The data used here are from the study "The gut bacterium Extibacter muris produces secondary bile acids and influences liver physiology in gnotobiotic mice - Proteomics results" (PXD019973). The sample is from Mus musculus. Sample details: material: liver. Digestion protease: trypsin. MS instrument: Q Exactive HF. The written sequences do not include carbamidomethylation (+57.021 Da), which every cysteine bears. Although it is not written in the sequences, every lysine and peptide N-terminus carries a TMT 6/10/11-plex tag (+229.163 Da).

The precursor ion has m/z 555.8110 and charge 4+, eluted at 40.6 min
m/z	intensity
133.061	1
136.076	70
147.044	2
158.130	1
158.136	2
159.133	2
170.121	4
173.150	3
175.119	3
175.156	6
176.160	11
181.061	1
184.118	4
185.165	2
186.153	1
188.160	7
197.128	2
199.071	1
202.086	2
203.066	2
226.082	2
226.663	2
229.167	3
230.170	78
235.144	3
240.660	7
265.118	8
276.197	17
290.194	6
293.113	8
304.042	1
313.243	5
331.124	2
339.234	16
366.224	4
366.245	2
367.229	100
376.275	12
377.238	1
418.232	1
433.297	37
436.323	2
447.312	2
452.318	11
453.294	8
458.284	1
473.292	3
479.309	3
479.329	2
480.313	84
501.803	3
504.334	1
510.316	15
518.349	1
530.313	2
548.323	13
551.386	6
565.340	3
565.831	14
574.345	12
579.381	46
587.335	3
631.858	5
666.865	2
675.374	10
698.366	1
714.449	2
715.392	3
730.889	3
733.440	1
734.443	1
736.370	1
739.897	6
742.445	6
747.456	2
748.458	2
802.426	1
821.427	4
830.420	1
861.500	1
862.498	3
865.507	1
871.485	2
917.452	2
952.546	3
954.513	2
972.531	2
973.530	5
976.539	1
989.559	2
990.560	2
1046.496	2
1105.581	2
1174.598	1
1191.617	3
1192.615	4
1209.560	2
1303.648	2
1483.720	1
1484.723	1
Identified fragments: 376.275 = y1, 433.297 = y2, 548.323 = y3, 453.294 = y4(2+), 510.316 = y5(2+), 574.345 = y6(2+), 631.858 = y7(2+), 675.374 = y8(2+), 739.897 = y9(2+), 821.427 = y10(2+), 367.229 = b1, 184.118 = b1(2+), 480.313 = b2, 240.660 = b2(2+), 579.381 = b3, 290.194 = b3(2+), 742.445 = b4, 871.485 = b5, 530.313 = y3-18, 501.803 = y5-17(2+), 565.340 = y6-18(2+), 565.831 = y6-17(2+), 666.865 = y8-17(2+), 730.889 = y9-18(2+), 339.234 = a1, 452.318 = a2, 551.386 = a3, 714.449 = a4, 203.066 = internal SD, 265.118 = internal YE-28, 293.113 = internal YE, 331.124 = internal SDQ, 473.292 = internal KD, 587.335 = internal NKD, 715.392 = internal DQNK, 136.076 = immonium Y, 230.170 = intact tag
Assignment: HLVYESDQNKDGK (prob. 99%)
Modifications: only the fixed ones
Molecular formula: C89[13C]12H161N22[15N]3O30
Share of listed intensity explained: 79%
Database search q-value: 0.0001
From protein: Calumenin (Calu, O35887)
Organism: Mus musculus
Residues whose order the peaks leave open: none